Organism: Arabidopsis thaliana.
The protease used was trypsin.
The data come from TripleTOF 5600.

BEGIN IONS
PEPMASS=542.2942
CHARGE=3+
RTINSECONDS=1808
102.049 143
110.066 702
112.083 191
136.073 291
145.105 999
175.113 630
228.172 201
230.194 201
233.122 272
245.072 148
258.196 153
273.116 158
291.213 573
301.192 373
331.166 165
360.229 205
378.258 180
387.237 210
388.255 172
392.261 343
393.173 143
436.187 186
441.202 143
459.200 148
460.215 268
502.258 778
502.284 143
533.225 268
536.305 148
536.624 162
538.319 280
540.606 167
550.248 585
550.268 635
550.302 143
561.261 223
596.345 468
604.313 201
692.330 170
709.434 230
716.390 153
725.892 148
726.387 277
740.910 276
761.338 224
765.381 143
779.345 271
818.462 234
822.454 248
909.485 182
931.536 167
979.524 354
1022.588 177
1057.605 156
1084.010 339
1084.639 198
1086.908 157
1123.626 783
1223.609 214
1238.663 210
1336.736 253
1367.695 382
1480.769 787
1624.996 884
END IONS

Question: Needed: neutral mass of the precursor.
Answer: Taking the proton mass 1.00728 off the m/z and then multiplying by 3 gives 1623.861 Da.

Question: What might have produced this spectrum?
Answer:
1. [+144.1021]-IEDTLSK[+144.1021]PYDR (very high, 99%)

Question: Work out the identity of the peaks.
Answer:
136.07,imm(Y)
230.19,a1
258.20,b1
273.12,y2-NH3
387.24,b2
436.19,y3-NH3
502.26,b3
533.23,y4-NH3
536.31,parent-H2O+++
536.62,parent-NH3+++
538.32,b7++
550.27,y4
716.39,b5
725.89,b10++
822.45,y5
909.49,y6
1022.59,y7
1057.61,b7-H2O
1123.63,y8
1238.66,y9
1367.70,y10

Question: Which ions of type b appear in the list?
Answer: b1, b2, b3, b5, b7 and b10.

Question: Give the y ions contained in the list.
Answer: y4, y5, y6, y7, y8, y9 and y10.

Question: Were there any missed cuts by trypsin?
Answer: Zero missed sites.